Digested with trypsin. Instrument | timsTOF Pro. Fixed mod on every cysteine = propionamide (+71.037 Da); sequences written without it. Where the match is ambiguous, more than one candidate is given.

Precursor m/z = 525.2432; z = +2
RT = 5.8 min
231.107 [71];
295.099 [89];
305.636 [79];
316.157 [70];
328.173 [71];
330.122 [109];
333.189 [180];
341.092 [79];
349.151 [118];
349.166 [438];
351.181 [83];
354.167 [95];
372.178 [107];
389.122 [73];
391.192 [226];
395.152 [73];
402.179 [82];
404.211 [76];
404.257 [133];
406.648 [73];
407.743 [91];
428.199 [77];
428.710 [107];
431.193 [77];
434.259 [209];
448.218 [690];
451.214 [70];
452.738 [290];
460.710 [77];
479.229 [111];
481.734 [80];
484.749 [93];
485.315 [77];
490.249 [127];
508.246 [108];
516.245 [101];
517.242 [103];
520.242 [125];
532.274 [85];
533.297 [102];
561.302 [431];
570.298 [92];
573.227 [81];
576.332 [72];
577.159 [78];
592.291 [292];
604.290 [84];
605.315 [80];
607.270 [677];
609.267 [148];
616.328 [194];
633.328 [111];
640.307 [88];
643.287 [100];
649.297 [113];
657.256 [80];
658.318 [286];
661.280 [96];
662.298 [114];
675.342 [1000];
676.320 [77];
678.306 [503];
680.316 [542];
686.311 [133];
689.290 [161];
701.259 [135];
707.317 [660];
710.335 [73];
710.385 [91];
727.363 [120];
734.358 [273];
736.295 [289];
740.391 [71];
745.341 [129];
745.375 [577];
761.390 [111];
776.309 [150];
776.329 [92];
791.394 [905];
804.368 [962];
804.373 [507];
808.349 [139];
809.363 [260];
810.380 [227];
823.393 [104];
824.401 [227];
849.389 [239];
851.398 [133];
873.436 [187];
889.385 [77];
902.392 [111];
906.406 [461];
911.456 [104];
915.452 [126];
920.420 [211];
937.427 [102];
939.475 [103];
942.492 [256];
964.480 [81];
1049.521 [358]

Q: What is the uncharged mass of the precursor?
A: Evaluating 2 × (m/z − 1.00728) gives 1048.472 Da.

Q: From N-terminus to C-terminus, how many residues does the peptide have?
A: The peptide is 9 residues long.

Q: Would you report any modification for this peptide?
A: No.

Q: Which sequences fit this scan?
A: EELASESER (confidence 0.99)

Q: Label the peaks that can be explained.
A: {"391.192": "y_3", "520.242": "y_4", "607.270": "y_5", "678.306": "y_6", "791.394": "y_7", "920.420": "y_8", "372.178": "b_3", "661.280": "y_6-NH3", "354.167": "b_3-H2O", "516.245": "p-H2O(2+)"}

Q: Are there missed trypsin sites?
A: Missed sites: 0.